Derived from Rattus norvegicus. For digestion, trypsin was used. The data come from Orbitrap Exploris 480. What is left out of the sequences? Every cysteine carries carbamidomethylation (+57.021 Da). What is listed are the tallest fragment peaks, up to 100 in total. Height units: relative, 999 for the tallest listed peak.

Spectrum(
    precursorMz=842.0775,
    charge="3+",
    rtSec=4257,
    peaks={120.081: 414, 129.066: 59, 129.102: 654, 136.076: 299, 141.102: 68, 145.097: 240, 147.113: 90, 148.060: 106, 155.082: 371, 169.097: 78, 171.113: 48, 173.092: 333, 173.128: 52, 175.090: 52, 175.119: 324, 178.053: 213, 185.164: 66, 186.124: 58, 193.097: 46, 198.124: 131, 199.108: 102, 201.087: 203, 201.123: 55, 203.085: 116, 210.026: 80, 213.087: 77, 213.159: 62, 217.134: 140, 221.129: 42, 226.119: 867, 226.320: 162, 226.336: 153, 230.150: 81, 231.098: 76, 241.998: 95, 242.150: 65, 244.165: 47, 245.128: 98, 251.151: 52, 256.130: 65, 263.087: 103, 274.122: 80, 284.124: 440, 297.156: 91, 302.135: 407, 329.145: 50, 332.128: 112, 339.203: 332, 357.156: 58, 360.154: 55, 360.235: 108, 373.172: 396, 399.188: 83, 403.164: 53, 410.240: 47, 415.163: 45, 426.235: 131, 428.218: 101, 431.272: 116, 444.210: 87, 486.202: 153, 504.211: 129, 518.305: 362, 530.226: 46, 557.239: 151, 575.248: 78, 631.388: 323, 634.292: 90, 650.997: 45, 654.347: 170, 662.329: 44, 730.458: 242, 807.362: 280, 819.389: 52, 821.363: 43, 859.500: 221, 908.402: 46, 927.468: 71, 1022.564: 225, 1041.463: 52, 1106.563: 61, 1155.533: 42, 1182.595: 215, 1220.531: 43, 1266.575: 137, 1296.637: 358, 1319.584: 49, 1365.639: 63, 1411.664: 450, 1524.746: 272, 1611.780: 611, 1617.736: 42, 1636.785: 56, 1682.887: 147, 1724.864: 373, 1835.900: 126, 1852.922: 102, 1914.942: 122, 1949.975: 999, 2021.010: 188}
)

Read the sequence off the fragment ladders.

In neutral form, the 3+ precursor at m/z 842.0775 has a mass of 2523.211 Da.

The y series is read from the C-terminus and starts from water plus a proton (19.018):
y1 175.119: +156.101 = R
y3 360.235: +185.116 = a gap (could be G + K, in either order)
y4 431.272: +71.037 = A
y5 518.305: +87.033 = S
y6 631.388: +113.083 = L/I
y7 730.458: +99.070 = V
y8 859.500: +129.042 = E
y9 1022.564: +163.064 = Y
y10 1182.595: +160.031 = C(+57.02)
y11 1296.637: +114.042 = N
y12 1411.664: +115.027 = D
y13 1524.746: +113.082 = L/I
y14 1611.780: +87.034 = S
y15 1724.864: +113.084 = L/I
y16 1852.922: +128.058 = Q
y17 1949.975: +97.053 = P
y18 2021.010: +71.035 = A
What remains between the final y ion and the whole peptide (MH+)? 503.21 = a gap (residues unknown)

Stepping through the b ions from the N-terminus, beginning from a proton (1.007):
b2 173.092: +172.085 = a gap (could be A + T, in either order)
b3 302.135: +129.043 = E
b4 373.172: +71.037 = A
b5 504.211: +131.039 = M
b6 575.248: +71.037 = A

Result: {172.085}EAMAPQLSLDNCYEVLSA{185.116}R, incomplete where a mass is shown. Leu and Ile weigh the same, so both are written L.

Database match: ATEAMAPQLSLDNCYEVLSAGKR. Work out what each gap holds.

AT accounts for the 172.085 gap (calc. 172.085).
GK accounts for the 185.116 gap (calc. 185.116).
Whole peptide: calculated 2523.210 Da, measured 2523.211.

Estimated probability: 0.99
Explained peaks:
m/z 129.07: int AG
m/z 136.08: imm(Y)
m/z 141.10: int AP-CO
m/z 145.10: a2
m/z 155.08: b2-H2O
m/z 169.10: int AP
m/z 173.09: b2
m/z 173.13: int LS-CO
m/z 175.09: int AM-CO
m/z 175.12: y1
m/z 185.16: int VL-CO
m/z 186.12: int GK
m/z 198.12: int PQ-CO
m/z 201.09: int EA
m/z 201.12: int LS
m/z 203.09: int AM
m/z 213.09: int TE-H2O
m/z 213.16: int VL
m/z 226.12: int PQ
m/z 231.10: int TE
m/z 242.15: int QL
m/z 274.12: int AMA
m/z 284.12: b3-H2O
m/z 297.16: int APQ
m/z 302.14: b3
m/z 332.13: int EAM
m/z 339.20: int PQL
m/z 360.24: y3
m/z 373.17: b4
m/z 403.16: int EAMA
m/z 410.24: int APQL
m/z 426.24: int PQLS
m/z 431.27: y4
m/z 486.20: b5-H2O
m/z 504.21: b5
m/z 518.31: y5
m/z 557.24: b6-H2O
m/z 575.25: b6
m/z 631.39: y6
m/z 654.35: int PQLSLD
m/z 730.46: y7
m/z 859.50: y8
m/z 1022.56: y9
m/z 1182.60: y10
m/z 1296.64: y11
m/z 1411.66: y12
m/z 1524.75: y13
m/z 1611.78: y14
m/z 1724.86: y15
m/z 1835.90: y16-NH3
m/z 1852.92: y16
m/z 1949.98: y17
m/z 2021.01: y18